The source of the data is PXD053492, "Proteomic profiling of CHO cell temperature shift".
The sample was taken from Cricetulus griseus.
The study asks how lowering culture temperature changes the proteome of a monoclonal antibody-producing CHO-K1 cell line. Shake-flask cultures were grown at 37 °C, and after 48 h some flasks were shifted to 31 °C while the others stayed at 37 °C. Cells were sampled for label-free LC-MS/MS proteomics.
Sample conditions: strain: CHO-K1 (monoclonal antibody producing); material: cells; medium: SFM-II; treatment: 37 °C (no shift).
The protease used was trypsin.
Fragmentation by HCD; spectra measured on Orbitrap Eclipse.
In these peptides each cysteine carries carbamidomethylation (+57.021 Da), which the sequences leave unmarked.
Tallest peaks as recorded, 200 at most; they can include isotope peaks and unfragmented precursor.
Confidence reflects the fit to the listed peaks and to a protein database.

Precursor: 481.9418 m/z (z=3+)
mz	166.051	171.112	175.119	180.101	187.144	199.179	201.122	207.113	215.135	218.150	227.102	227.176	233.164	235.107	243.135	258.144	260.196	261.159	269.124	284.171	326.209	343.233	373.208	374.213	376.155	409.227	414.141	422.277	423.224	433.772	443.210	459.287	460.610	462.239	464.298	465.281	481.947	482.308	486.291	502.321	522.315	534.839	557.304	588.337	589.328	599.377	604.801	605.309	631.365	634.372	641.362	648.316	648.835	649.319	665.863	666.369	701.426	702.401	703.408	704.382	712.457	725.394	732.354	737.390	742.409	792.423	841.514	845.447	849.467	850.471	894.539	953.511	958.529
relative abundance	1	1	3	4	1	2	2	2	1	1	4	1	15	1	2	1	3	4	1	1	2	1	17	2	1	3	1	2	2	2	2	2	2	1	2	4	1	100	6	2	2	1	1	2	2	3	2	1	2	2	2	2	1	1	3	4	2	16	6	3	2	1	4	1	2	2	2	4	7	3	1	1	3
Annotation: [(373.208, "y3"), (486.291, "y4"), (599.377, "y5"), (712.457, "y6"), (841.514, "y7"), (534.839, "y9++"), (665.863, "y11++"), (376.155, "b3"), (732.354, "b6"), (845.447, "b7"), (423.224, "b7++"), (958.529, "b8"), (258.144, "y2-H2O"), (460.610, "precursor-CH4SO+++"), (374.213, "y3 M+1"), (666.369, "y11++ M+1")]
First choice: LM[Oxidation]DKVELLLPEK
Confidence in the match: firm
Chemical formula: C65H114N14O20S
Calculated mass: 1442.8055 Da
Error: -1.3 ppm
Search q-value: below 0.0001
Observed mass: 1442.804 Da